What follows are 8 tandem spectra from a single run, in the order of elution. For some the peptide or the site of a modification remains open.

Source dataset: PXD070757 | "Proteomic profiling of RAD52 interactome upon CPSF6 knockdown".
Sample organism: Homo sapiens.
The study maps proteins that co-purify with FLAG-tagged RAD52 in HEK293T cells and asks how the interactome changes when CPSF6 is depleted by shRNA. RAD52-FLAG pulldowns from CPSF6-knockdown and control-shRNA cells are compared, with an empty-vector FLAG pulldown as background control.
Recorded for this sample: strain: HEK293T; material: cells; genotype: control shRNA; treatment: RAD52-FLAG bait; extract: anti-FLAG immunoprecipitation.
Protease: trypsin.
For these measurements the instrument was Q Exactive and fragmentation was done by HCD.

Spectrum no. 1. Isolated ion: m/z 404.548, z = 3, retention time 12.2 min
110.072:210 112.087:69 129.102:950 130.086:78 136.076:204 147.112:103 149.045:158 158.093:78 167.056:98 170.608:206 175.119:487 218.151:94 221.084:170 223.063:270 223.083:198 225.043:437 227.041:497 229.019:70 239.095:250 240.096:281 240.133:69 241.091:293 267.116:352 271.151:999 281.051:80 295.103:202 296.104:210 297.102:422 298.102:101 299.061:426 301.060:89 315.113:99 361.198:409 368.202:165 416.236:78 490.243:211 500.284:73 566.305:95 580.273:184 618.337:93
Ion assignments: y1+ +R 175.119 | y2+ +W 361.198 | y3+ +E 490.243 | y4+ +K 618.337 | b2+ +(cam)-RG 271.151 | b3+ +P 368.202 | y1-NH3+ 158.093 | imm(R-NH3) 112.087
Possible sequences:
1. (cam)-RGPPEKEWR - 55%
2. none of these - 45%

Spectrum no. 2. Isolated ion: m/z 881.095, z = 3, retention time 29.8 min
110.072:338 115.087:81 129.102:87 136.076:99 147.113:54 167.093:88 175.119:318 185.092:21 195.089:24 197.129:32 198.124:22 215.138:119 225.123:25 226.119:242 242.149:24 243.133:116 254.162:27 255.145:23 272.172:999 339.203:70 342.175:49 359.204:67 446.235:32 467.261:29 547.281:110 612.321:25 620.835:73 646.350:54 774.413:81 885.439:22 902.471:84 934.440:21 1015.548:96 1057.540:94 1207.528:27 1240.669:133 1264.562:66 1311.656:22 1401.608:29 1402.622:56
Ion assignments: y1+ +R 175.119 | y3+ +PS 359.204 | y4+ +S 446.235 | y5+ +T 547.281 | y6+ +V 646.350 | y7+ +Q 774.413 | y8+ +Q 902.471 | y9+ +L 1015.548 | y11+ +PQ 1240.669 | y11++ 620.835 | b10+ 1207.528 | b11+ +G 1264.562 | b12+ +H 1401.608 | b16++ 934.440 | y3-NH3+ 342.175 | y8-NH3+ 885.439 | y11-NH3++ 612.321 | int(GH-CO) 167.093 | int(SP) 185.092 | int(GH) 195.089 | int(PQ-CO) 198.124 | int(PQ) 226.119 | int(QL) 242.149 | int(RP) 254.162 | int(PQL) 339.203 | int(PQLQ) 467.261 | imm(H) 110.072 | imm(Y) 136.076
Possible sequences:
1. YNSC(cam)RPNMALGHPQLQQVTSPSR - 99%
Formula: C110H177N37O35S2
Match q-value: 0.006
From protein: DNA repair protein RAD52 homolog (RAD52, P43351)
Order taken from the database: Y1-L10, P13-Q14, P21-S22

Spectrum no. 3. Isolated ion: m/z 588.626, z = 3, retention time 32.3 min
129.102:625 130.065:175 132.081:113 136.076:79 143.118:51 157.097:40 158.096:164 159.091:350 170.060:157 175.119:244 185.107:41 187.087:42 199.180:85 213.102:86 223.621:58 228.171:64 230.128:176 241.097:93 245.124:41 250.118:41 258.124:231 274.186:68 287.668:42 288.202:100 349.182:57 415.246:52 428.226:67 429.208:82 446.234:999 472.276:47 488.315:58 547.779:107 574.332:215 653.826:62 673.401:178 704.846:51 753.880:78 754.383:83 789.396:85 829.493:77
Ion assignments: y1+ +R 175.119 | y3+ +SS 349.182 | y4+ +P 446.234 | y4++ 223.621 | y5+ +K 574.332 | y5++ 287.668 | y6+ +V 673.401 | y8+ +GV 829.493 | y8++ 415.246 | y11++ +AGD(na) 547.779 | y13++ +PD 653.826 | y15++ +VT 753.880 | y16++ +A 789.396 | b2+ +WA 258.124 | y2-NH3+ 245.124 | y4-H2O+ 428.226 | y4-NH3+ 429.208 | a2+ 230.128 | int(GV-CO) 129.102 | int(GV) 157.097 | int(VK) 228.171 | imm(W) 159.091 | y15++ M+1 754.383
Possible sequences:
1. WAVTPDAGDGVVKPSSR with a sodium ion in place of a proton (+21.982 Da); the site is not settled - 90%
From protein: DNA repair protein RAD52 homolog (RAD52, P43351)

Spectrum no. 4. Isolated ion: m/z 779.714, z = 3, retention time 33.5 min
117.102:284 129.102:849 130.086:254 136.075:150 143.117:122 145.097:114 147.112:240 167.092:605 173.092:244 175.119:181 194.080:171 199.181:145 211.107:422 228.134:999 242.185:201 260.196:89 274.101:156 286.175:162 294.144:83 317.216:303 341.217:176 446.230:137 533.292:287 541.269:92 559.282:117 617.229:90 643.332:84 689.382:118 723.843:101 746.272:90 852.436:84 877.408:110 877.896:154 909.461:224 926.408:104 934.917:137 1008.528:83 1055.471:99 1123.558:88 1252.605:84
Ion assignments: y1+ +K 147.112 | y2+ +L 260.196 | y3+ +G 317.216 | y5+ +SE 533.292 | y7+ +GV 689.382 | y8+ +Y 852.436 | y9+ +G 909.461 | y10+ +V 1008.528 | y11+ +D 1123.558 | y12+ +E 1252.605 | y13++ +H(cam) 723.843 | y16++ +GSY 877.408 | y17++ +D 934.917 | b2+ +VQ 228.134 | b3+ +L 341.217 | b8++ 446.230 | y1-H2O+ 129.102 | y1-NH3+ 130.086 | y2-H2O+ 242.185 | y17-NH3++ 926.408 | b2-NH3+ 211.107 | int(SEG) 274.101 | imm(Y) 136.075
Possible sequences:
1. VQLKDGSYH(cam)EDVGYGVSEGLK - 85%
2. none of these - 15%
Formula: C102H157N27O36
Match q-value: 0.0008
From protein: DNA repair protein RAD52 homolog (RAD52, P43351)
Order taken from the database: V1-Q2, G6-Y8, G15-V16, S17-E18

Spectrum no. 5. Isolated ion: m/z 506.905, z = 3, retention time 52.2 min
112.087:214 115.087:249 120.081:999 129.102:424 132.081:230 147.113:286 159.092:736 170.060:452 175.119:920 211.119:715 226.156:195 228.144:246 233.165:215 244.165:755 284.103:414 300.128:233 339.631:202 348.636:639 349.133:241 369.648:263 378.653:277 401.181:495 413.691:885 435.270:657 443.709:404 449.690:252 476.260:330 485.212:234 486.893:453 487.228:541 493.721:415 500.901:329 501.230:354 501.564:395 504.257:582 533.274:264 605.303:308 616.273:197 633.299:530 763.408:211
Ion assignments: -
Possible sequences: none found

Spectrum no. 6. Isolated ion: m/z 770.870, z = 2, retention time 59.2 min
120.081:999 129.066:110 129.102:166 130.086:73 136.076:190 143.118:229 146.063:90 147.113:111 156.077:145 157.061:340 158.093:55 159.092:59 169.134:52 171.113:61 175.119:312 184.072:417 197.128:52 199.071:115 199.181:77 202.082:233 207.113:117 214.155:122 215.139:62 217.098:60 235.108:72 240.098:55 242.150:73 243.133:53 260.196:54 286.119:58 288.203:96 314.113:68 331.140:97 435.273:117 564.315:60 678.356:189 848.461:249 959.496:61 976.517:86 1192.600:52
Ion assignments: y1+ +R 175.119 | y2+ +L 288.203 | y3+ +F 435.273 | y4+ +E 564.315 | y5+ +N 678.356 | y7+ +GI 848.461 | y8+ +Q 976.517 | y10+ +SE 1192.600 | b2+ +(cam)-GS 202.082 | y1-NH3+ 158.093 | y8-NH3+ 959.496 | b2-H2O+ 184.072 | b3-H2O+ 331.140 | int(GI-CO) 143.118 | int(GI) 171.113 | int(SF-CO) 207.113 | int(SF-H2O) 217.098 | int(SF) 235.108 | imm(F) 120.081
Possible sequences:
1. (cam)-GSFSEQGINEFLR - 70%
2. none of these - 30%

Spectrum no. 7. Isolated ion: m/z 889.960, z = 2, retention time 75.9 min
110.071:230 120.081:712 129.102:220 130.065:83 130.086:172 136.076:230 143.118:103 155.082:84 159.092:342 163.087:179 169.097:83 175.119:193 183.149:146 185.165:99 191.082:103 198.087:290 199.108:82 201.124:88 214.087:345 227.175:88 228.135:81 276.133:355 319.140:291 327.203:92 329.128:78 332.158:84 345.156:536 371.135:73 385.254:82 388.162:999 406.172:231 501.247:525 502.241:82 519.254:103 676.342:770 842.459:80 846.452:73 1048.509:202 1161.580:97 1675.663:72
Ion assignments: y9+ 1048.509 | y10+ +I 1161.580 | b1+ +(carb)-F 191.082 | b2+ +Q 319.140 | b3+ +S 406.172 | b4+ +I 519.254 | y1-H2O+ 129.102 | y1-NH3+ 130.086 | y3-H2O+ 385.254 | b3-H2O+ 388.162 | b4-H2O+ 501.247 | a1+ 163.087 | int(SI) 201.124 | int(C(cam)AL) 345.156 | imm(F) 120.081
Possible sequences:
1. (carb)-FQSIVIGC(cam)ALEDQKK - 40%
2. none of these - 60%

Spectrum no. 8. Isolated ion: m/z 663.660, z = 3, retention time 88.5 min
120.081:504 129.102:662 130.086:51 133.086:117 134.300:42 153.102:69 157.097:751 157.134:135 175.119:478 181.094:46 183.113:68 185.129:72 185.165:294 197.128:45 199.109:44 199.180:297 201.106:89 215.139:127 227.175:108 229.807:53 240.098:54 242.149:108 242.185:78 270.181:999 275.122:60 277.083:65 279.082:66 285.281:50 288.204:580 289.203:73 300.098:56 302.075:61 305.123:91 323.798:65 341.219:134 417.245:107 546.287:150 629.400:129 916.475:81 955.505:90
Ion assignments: y1+ +R 175.119 | y2+ +I 288.204 | y3+ +E 417.245 | y4+ +E 546.287 | y7+ +QEI 916.475 | b1+ +(carb)-L 157.097 | b2+ +L 270.181 | b3+ +A 341.219 | a1+ 129.102 | a2+ 242.185 | int(LA-CO) 157.134 | int(LA) 185.129 | int(M(ox)E) 277.083 | int(MM(ox)) 279.082
Possible sequences:
1. (carb)-LLALDPMM(ox)EQEIEEIR - 50%
2. (carb)-LLALDPM(ox)MEQEIEEIR - 40%
Too few site-determining ions to place the modification firmly.
From protein: Serine/threonine-protein kinase 4 (STK4, Q13043)